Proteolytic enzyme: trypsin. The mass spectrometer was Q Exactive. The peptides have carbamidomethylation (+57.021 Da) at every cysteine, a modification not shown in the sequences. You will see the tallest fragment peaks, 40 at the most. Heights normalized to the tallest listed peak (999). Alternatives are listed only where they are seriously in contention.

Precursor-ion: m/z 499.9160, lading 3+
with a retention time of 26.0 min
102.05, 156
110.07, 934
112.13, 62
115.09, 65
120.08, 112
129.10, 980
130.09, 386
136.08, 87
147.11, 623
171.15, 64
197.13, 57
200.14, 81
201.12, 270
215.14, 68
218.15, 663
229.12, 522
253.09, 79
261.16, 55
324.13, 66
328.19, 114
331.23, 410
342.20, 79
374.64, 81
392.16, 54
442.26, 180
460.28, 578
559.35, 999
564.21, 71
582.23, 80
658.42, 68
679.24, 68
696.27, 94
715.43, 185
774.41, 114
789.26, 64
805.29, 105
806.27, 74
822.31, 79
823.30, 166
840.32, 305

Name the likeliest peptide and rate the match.
NGEHGSNSGVVEIAK (almost certain)

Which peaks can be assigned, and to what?
E immonium (102.05); H immonium (110.07); y1-H2O (129.10); y1-NH3 (130.09); y1 (147.11); y2-H2O (200.14); y2-NH3 (201.12); y2 (218.15); int(VE) (229.12); int(GEH) (324.13); int(VVE) (328.19); y3 (331.23); int(VEI) (342.20); b8++ (392.16); y4-H2O (442.26); y4 (460.28); y5 (559.35); b6-H2O (564.21); b6 (582.23); y6 (658.42); b7-NH3 (679.24); b7 (696.27); y7 (715.43); b9-H2O (822.31); b9-NH3 (823.30); b9 (840.32)